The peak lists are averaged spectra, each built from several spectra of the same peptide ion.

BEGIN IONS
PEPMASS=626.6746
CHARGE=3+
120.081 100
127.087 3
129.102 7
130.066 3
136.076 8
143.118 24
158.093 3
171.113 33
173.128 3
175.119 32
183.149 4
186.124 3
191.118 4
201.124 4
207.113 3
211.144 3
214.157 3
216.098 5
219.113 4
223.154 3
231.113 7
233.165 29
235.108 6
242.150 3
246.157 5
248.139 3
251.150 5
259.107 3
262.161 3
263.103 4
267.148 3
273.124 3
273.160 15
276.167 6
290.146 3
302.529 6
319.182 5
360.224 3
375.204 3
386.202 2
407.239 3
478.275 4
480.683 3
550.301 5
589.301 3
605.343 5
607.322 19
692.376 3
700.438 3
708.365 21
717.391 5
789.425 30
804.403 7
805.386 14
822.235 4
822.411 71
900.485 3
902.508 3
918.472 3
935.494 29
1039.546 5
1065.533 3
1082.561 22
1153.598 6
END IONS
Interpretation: QARNRVAFINTGFLDR
Posterior probability: 0.99
Alternatives: none in contention
Modified residues: none; Source protein: Malate synthase G (glcB, P37330); Species: Escherichia coli; Order not fixed by the main ion series: Q1-V6, F13-L14
Annotation: 175.119 [y1] | 290.146 [y2] | 550.301 [y4] | 607.322 [y5] | 708.365 [y6] | 822.411 [y7] | 935.494 [y8] | 1082.561 [y9] | 1153.598 [y10] | 158.093 [y1-NH3] | 386.202 [y3-NH3] | 804.403 [y7-H2O] | 805.386 [y7-NH3] | 918.472 [y8-NH3] | 1065.533 [y9-NH3] | 143.118 [internal-VA-CO] | 171.113 [internal-VA] | 191.118 [internal-AF-CO] | 216.098 [internal-NT] | 219.113 [internal-AF] | 273.124 [internal-NTG] | 375.204 [internal-FIN] | 120.081 [imm(F)]

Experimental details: The material is from Escherichia coli. Ion dissociation was performed by HCD.